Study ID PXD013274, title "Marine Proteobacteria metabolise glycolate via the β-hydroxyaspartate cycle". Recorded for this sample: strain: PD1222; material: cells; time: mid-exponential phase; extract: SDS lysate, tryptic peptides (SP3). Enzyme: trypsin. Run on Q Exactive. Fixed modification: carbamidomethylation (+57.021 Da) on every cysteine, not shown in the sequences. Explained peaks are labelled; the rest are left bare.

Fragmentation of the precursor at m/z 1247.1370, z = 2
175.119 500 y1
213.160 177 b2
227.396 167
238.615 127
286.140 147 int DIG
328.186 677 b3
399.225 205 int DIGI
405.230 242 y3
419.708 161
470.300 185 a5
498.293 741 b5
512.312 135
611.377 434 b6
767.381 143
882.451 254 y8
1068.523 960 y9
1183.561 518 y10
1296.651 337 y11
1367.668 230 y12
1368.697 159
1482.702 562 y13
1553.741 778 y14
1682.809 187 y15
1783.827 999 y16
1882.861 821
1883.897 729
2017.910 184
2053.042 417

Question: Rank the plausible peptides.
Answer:
1. LVDIGIVTEADALDWGYTGVMVR | 0.99

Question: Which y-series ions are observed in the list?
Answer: y1, y3, y8, y9, y10, y11, y12, y13, y14, y15 and y16.

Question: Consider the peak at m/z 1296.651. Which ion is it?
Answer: m/z 1296.651 is labelled y11, which refers to the last 11 residues (LDWGYTGVMVR), charge 1+.